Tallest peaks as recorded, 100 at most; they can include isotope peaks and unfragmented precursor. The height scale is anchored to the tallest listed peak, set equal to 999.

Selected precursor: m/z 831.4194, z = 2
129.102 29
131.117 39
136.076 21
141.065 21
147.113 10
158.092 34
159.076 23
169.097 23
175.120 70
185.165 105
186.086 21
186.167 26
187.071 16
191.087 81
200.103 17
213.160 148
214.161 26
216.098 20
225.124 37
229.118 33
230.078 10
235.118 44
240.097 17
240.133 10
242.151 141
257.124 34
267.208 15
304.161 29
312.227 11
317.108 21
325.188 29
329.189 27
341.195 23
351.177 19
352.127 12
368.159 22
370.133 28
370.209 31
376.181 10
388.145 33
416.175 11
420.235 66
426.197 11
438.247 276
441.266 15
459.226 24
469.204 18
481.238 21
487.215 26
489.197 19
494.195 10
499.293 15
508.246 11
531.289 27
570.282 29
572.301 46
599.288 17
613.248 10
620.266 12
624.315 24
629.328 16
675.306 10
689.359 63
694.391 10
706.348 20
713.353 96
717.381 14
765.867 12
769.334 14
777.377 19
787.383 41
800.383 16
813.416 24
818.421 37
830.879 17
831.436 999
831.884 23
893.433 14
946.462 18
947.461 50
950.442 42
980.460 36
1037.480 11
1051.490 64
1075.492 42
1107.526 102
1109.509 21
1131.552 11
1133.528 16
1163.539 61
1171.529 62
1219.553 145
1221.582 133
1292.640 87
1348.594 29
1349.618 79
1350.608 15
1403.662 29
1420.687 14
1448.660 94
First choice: IQQAGLTYYADPHGK, high
Molecular formula: C75H112N20O23
Calculated mass: 1660.8209 Da
Mass error: +2.0 ppm
Explained intensity: 25%
Cleavages seen: 10 of 14
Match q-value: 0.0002
Protein: Glutathione transferase FosA (fosA, A0ABY3Z9X8)
Measured neutral mass: 1660.824 Da
Stretches of unproven order: I1-Q2, G5-L6, A10-D11, H13-G14
Annotation:
438.247  y(4)
242.151  b(2)
1221.582  y(11)
1292.640  y(12)
420.235  y(4)-H2O
1051.490  y(9)
950.442  y(8)
787.383  y(7)
225.124  b(2)-NH3
257.124  int. QAG
370.209  b(3)
1403.662  y(13)-NH3
129.102  y(1)-H2O
624.315  y(6)
341.195  y(3)
136.076  Imm-Y
481.238  b(5)-NH3
1420.687  y(13)
765.867  y(14)-H2O++
147.113  y(1)
694.391  b(7)-H2O

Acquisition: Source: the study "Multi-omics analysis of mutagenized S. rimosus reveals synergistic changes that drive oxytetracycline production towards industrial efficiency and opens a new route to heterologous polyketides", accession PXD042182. Species sampled: Streptomyces rimosus subsp. rimosus. The sample: material: cells. Peptides were generated by digestion with trypsin. Spectra were acquired on Q Exactive HF. Peaks come from MaxQuant's processed lists, in which most multiply charged fragments are given as 1+.